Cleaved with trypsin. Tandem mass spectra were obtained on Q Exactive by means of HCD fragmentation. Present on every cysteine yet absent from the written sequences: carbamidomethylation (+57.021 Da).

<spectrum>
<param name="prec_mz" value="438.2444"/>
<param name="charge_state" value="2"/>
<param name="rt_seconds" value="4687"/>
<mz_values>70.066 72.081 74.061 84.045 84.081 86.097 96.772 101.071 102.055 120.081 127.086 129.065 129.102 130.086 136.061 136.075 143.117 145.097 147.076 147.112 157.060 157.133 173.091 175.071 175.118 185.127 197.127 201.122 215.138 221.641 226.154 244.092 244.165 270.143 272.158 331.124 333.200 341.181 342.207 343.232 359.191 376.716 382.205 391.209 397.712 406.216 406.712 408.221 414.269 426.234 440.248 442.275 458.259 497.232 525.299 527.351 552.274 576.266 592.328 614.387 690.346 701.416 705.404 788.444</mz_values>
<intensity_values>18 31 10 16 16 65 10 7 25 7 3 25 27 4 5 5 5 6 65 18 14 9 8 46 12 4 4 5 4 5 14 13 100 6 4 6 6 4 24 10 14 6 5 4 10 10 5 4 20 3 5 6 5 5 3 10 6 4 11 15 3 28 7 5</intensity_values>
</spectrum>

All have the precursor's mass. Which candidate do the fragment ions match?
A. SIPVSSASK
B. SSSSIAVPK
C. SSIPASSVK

Candidate B.

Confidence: very strong, 99%
Identified fragments:
y_1 147.112
y_2 244.165
y_3 343.232
y_4 414.269
y_5 527.351
y_6 614.387
y_7 701.416
y_8 788.444
b_2 175.071
y_1-18 129.102
y_1-17 130.086
y_2-18 226.154
y_7-18^2+ 342.207
b_2-18 157.060
b_3-18 244.092
b_4-18 331.124
a_2 147.076
int. IA-28 157.133
int. IA 185.127
int. VP 197.127
int. SI 201.122
int. SIA 272.158
int. SSIA 359.191
imm P 70.066
imm V 72.081
imm K-17 84.081
imm L/I 86.097